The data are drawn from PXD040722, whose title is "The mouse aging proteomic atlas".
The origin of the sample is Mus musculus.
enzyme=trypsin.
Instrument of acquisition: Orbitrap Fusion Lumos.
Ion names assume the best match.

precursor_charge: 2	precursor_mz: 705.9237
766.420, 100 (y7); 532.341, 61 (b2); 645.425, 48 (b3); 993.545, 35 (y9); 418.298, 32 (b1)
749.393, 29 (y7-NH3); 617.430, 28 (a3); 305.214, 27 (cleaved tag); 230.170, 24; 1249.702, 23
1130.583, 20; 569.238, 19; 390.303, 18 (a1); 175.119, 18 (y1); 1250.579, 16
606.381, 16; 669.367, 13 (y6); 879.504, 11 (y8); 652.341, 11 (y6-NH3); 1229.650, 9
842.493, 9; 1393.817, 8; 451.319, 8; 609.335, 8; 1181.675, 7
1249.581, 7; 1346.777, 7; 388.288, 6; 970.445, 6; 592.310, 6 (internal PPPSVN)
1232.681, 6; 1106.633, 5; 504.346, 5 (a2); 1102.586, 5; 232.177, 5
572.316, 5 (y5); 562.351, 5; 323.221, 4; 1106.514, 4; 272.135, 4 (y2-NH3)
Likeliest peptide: [+304.2071]-INIPPPSVNR
P(correct): 0.99
Modified residues: a TMTpro tag on the N-terminus | Chemical formula: C57[13C]7H108N16[15N]2O17 | Mass error: +0.9 ppm | Share of listed intensity explained: 67% | Backbone bonds with an ion: 6 of 9 | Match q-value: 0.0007 | Source protein: Vigilin (Hdlbp, Q8VDJ3) | Residues: 256-265 | Measured neutral mass: 1409.833 Da | Residues the ladder does not order: P6-N9